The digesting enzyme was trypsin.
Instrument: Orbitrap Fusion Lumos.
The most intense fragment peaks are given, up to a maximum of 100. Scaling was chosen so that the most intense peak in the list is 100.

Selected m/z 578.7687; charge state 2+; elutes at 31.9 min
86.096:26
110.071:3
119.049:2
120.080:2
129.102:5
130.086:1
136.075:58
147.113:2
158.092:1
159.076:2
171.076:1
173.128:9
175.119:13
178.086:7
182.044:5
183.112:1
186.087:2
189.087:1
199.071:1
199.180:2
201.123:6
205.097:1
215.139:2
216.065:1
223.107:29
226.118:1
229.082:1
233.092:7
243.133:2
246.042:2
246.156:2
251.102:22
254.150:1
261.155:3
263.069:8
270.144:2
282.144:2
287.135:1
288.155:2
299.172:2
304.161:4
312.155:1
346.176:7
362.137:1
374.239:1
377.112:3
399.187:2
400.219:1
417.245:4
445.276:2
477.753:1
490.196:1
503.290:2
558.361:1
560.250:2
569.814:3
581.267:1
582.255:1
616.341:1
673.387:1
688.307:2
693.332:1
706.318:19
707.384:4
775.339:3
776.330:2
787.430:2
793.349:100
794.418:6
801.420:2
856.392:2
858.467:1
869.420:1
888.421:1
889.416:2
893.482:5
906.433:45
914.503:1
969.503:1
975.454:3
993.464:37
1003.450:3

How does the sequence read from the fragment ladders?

Precursor m/z = 578.7687, charge = 2+, neutral mass = 1155.523 Da.

y ladder, read from the C-terminal end, beginning with water plus a proton (19.018):
y1 175.119: +156.101 = R
y2 304.161: +129.042 = E
y3 417.245: +113.084 = L/I
y5 706.318: +289.073 = a gap that may be C(+57.02) + E (this step gives no order)
y6 793.349: +87.031 = S
y7 906.433: +113.084 = L/I
y8 993.464: +87.031 = S
Delta mass, final y ion to intact peptide (MH+): 163.07 = Y

From these steps alone: YSLS<gap 289.073>LER. Any L could be I.

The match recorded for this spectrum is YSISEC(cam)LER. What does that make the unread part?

- EC(cam): calculated 289.073, observed 289.073
The whole peptide comes to 1155.523 Da, against 1155.523 measured.

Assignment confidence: 99%
Fragment annotation: Imm-L/I at 86.096; Imm-Y at 136.075; y1-NH3+ at 158.092; int(SI-CO) at 173.128; y1+ at 175.119; int(SI-H2O) at 183.112; int(SI) at 201.123; int(LE-CO) at 215.139; a2+ at 223.107; b2-H2O+ at 233.092; int(LE) at 243.133; b2+ at 251.102; int(SIS-H2O) at 270.144; y2-NH3+ at 287.135; int(SIS) at 288.155; y2+ at 304.161; b3-H2O+ at 346.176; int(SEC(cam)) at 377.112; y3-NH3+ at 400.219; y3+ at 417.245; int(ISEC(cam)) at 490.196; y4-NH3+ at 560.250; y5-H2O+ at 688.307; y5+ at 706.318; y6-H2O+ at 775.339; y6-NH3+ at 776.330; y6+ at 793.349; y7-H2O+ at 888.421; y7-H2O+ isotope at 889.416; y7+ at 906.433; y8-H2O+ at 975.454; y8+ at 993.464
Another precursor seems to contribute: QGLANDIALNK, 2+, precursor 578.82. Ions: y1+ at 147.113; b2+ at 186.087; y2+ at 261.155; b3+ at 299.172; y3+ at 374.239; y4+ at 445.276; y5+ at 558.361; y6+ at 673.387; y7+ at 787.430; y8+ at 858.467